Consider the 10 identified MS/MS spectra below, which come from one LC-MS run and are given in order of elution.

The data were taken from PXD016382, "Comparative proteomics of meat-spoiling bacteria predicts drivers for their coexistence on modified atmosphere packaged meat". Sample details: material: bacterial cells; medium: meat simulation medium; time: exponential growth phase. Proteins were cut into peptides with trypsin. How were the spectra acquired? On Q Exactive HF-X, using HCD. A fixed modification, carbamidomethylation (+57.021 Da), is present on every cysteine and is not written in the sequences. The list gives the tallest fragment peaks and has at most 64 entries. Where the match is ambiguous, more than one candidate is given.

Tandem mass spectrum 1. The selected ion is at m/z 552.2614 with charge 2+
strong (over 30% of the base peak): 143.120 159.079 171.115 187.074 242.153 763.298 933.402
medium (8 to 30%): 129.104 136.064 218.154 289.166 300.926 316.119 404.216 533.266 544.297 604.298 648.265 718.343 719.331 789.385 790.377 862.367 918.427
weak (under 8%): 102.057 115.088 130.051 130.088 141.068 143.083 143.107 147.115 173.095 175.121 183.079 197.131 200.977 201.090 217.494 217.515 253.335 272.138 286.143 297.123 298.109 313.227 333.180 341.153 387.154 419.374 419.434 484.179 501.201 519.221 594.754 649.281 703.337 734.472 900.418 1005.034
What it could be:
* AVAVDEDDNR | 99%
Backbone bonds with an ion: 7 of 9 | Measured neutral mass: 1102.508 Da | Residues the ladder does not order: A1-V2
Explained peaks:
mz,ion
102.057,immonium E
143.120,a2
171.115,b2
175.121,y1
242.153,b3
272.138,y2-NH3
286.143,internal AVD
289.166,y2
519.221,y4
648.265,y5
763.298,y6
862.367,y7
933.402,y8

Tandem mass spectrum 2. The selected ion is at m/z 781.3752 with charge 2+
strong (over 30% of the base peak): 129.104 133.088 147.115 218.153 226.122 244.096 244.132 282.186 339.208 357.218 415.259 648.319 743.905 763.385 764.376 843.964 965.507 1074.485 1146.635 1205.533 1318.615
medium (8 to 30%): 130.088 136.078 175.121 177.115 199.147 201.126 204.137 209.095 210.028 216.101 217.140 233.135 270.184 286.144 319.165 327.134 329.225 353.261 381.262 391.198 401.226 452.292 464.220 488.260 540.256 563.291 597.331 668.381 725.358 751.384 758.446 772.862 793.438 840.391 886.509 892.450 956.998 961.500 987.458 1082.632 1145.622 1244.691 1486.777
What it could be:
* DKLMSFDENTYAK | 99%
Backbone bonds with an ion: 8 of 12 | Measured neutral mass: 1560.736 Da | Residues the ladder does not order: D1-K2, E8-Y11
Explained peaks:
mz,ion
129.104,y1-H2O
130.088,y1-NH3
136.078,immonium Y
147.115,y1
201.126,y2-NH3
218.153,y2
226.122,b2-H2O
244.132,b2
329.225,a3
339.208,b3-H2O
357.218,b3
488.260,b4
725.358,y6
772.862,p-NH3^2
840.391,y7
987.458,y8
1074.485,y9
1205.533,y10
1318.615,y11

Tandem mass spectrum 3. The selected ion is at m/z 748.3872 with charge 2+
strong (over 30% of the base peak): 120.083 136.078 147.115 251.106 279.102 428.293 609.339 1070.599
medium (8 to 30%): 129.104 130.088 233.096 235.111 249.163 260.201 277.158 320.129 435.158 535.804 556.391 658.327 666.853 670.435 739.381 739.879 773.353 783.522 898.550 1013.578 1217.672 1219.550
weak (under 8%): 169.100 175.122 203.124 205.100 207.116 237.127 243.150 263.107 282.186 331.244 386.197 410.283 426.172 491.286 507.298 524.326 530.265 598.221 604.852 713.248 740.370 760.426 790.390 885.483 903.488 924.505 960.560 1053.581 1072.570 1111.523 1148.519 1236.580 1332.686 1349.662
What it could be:
* YDFGDDLNKPAIK | 99%
Backbone bonds with an ion: 11 of 12 | Measured neutral mass: 1494.760 Da | Residues the ladder does not order: P10-A11
Explained peaks:
mz,ion
120.083,immonium F
129.104,y1-H2O
130.088,y1-NH3
136.078,immonium Y
147.115,y1
169.100,internal PA
205.100,internal FG
235.111,internal DF-CO
243.150,internal NK
251.106,a2
260.201,y2
263.107,internal DF
279.102,b2
282.186,internal PAI
320.129,internal DFG
410.283,y4-H2O
426.172,b3
428.293,y4
435.158,internal DFGD
507.298,y9^2
535.804,y10^2
556.391,y5
598.221,b5
609.339,y11^2
666.853,y12^2
670.435,y6
713.248,b6
739.381,p-H2O^2
739.879,p-NH3^2
783.522,y7
898.550,y8
1013.578,y9
1053.581,y10-NH3
1070.599,y10
1217.672,y11
1219.550,b11-NH3
1236.580,b11
1349.662,b12

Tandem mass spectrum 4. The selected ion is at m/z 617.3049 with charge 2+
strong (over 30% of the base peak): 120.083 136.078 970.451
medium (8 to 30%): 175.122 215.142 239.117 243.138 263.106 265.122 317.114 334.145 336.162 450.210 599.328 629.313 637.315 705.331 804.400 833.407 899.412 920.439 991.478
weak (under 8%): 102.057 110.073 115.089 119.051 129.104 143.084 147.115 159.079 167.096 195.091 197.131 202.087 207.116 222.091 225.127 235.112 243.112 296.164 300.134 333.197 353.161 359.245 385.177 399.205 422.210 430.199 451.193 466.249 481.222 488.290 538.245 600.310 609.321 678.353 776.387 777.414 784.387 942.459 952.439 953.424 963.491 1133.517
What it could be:
* ELASGFYYQR | 90%
Backbone bonds with an ion: 7 of 9 | Measured neutral mass: 1232.595 Da | Residues the ladder does not order: E1-L2, Y8-Q9
Explained peaks:
mz,ion
102.057,a1
120.083,immonium F
136.078,immonium Y
175.122,y1
215.142,a2
225.127,b2-H2O
243.138,b2
296.164,b3-H2O
466.249,y3
629.313,y4
776.387,y5
833.407,y6
920.439,y7
991.478,y8

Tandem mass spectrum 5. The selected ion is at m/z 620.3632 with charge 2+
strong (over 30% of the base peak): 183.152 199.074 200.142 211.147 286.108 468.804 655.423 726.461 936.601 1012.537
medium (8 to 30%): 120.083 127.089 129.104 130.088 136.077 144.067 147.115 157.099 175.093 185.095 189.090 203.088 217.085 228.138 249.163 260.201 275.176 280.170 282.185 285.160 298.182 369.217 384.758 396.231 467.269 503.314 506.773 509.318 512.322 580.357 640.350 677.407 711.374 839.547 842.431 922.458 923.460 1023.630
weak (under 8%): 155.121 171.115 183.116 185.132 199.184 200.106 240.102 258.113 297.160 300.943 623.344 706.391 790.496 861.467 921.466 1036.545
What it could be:
* DTSPIAPQAVIK | 99%
Backbone bonds with an ion: 7 of 11 | Measured neutral mass: 1238.712 Da | Residues the ladder does not order: D1-T2, P7-V10
Explained peaks:
mz,ion
129.104,y1-H2O
130.088,y1-NH3
147.115,y1
157.099,internal SP-CO
171.115,internal AV
183.152,internal PI-CO
185.095,internal SP
185.132,internal IA
189.090,a2
199.074,b2-H2O
200.106,internal QA
211.147,internal PI
217.085,b2
260.201,y2
280.170,internal SPI-H2O
282.185,internal PIA
286.108,b3-H2O
297.160,internal APQ
298.182,internal SPI
369.217,internal SPIA
396.231,internal PQAV
468.804,y9^2
503.314,y10-H2O^2
509.318,internal PQAVI
512.322,y10^2
655.423,y6
726.461,y7
839.547,y8
936.601,y9
1023.630,y10
Probable co-eluting peptide: NIGIMAHIDAGK, 2+, precursor 620.34. Ions: b2 228.138, y3 275.176, b3 285.160, y6 640.350, y8 842.431, y10 1012.537, b10 1036.545

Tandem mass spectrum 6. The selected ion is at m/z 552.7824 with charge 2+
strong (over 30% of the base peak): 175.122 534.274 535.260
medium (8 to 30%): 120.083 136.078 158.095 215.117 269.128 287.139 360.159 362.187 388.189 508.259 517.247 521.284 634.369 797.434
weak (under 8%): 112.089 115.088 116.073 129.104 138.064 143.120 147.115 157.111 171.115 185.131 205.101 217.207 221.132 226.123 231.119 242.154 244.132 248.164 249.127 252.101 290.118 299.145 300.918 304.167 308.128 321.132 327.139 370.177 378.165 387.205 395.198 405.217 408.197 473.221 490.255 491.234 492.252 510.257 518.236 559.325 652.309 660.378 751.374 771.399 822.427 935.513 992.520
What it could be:
* GSYYILCTK | 90%
Backbone bonds with an ion: 6 of 8 | Measured neutral mass: 1103.550 Da | Residues the ladder does not order: G1-Y3
Explained peaks:
mz,ion
129.104,y1-H2O
136.078,immonium Y
147.115,y1
248.164,y2
290.118,b3-H2O
308.128,b3
408.197,y3
521.284,y4
634.369,y5
797.434,y6
Probable co-eluting peptide: IGALVSMETGK, 2+, precursor 553.31. Ions: b2 171.115, b3 242.154, y6 652.309, y7 751.374, y10 992.520

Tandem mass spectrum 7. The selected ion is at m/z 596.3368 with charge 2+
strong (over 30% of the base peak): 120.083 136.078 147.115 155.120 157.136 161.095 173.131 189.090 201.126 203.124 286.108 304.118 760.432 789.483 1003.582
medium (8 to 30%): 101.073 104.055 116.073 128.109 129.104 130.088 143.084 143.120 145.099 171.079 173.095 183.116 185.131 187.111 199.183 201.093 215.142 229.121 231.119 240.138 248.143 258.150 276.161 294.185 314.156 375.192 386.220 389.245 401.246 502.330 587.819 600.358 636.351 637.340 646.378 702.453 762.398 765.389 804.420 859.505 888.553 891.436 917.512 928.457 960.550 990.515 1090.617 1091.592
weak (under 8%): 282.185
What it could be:
* TSDVSSILIEK | 99%
Backbone bonds with an ion: 9 of 10 | Measured neutral mass: 1190.659 Da | Residues the ladder does not order: S6-I7
Explained peaks:
mz,ion
129.104,y1-H2O
130.088,y1-NH3
147.115,y1
161.095,a2
171.079,b2-H2O
189.090,b2
258.150,y2-H2O
276.161,y2
286.108,b3-H2O
304.118,b3
389.245,y3
401.246,internal SSIL
502.330,y4
587.819,p-NH3^2
702.453,y6
789.483,y7
888.553,y8
1003.582,y9
1090.617,y10
Probable co-eluting peptide: VMTVGDTQLVK, 2+, precursor 595.83. Ions: b2 231.119, y7 760.432, y8 859.505, y9 960.550, y10 1091.592

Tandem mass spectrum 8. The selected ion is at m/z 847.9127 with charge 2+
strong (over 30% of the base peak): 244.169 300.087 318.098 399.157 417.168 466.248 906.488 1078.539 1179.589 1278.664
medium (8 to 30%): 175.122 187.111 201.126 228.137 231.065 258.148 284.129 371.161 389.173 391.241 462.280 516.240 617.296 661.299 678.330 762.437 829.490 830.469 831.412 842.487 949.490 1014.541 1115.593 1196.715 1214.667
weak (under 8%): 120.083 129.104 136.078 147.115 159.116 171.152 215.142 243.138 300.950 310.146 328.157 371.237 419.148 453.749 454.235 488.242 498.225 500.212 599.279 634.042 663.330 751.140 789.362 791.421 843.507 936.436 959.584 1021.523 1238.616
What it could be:
* DDSVVTGDPM(ox)SIAFPK | 99%
Backbone bonds with an ion: 11 of 15 | Measured neutral mass: 1693.811 Da | Residues the ladder does not order: P9-I12
Explained peaks:
mz,ion
120.083,immonium F
129.104,y1-H2O
147.115,y1
159.116,internal SV-CO
187.111,internal SV
201.126,internal VT
231.065,b2
244.169,y2
258.148,internal VTG
300.087,b3-H2O
318.098,b3
371.161,internal TGDP
389.173,a4
391.241,y3
399.157,b4-H2O
417.168,b4
453.749,y8^2
462.280,y4
488.242,a5
498.225,b5-H2O
516.240,b5
599.279,b6-H2O
663.330,internal PM(ox)SIAF
791.421,y7-H2O
842.487,y8-CH4SO
906.488,y8
1014.541,y10-CH4SO
1021.523,y9
1078.539,y10
1115.593,y11-CH4SO
1179.589,y11
1214.667,y12-CH4SO
1278.664,y12

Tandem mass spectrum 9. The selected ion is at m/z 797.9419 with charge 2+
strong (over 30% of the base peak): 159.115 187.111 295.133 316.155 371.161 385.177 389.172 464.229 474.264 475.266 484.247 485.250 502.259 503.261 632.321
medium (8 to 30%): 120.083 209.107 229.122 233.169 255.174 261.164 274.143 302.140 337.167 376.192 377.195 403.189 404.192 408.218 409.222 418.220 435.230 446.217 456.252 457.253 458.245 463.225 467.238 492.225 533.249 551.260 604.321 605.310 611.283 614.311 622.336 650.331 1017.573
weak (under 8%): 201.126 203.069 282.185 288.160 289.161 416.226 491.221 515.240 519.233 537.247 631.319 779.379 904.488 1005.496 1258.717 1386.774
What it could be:
* AHQQILTDLSELAR | 90%
Backbone bonds with an ion: 4 of 13 | Measured neutral mass: 1593.869 Da | Residues the ladder does not order: A1-H2, Q4-I5, T7-R14
Explained peaks:
mz,ion
209.107,b2
337.167,b3
904.488,y8
1017.573,y9
1258.717,y11
1386.774,y12

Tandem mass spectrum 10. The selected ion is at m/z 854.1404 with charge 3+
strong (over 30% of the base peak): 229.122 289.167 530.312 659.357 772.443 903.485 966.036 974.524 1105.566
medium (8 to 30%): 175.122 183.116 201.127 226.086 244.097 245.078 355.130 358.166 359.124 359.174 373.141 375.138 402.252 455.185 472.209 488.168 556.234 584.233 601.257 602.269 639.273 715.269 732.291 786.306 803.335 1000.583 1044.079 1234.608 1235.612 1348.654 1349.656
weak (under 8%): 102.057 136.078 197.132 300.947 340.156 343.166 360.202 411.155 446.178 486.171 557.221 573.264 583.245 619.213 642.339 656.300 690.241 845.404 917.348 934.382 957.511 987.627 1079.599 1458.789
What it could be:
* ISTTAGVPVYIANCLPADKVTEIK | 90%
Backbone bonds with an ion: 6 of 23 | Measured neutral mass: 2559.399 Da | Residues the ladder does not order: I1-S2, G6-V7, P8-I11, A12-L15, P16-K24
Explained peaks:
mz,ion
102.057,immonium E
136.078,immonium Y
183.116,b2-H2O
201.127,b2
966.036,y17^2
1000.583,y9
1044.079,y19^2
1079.599,y20^2
1458.789,y13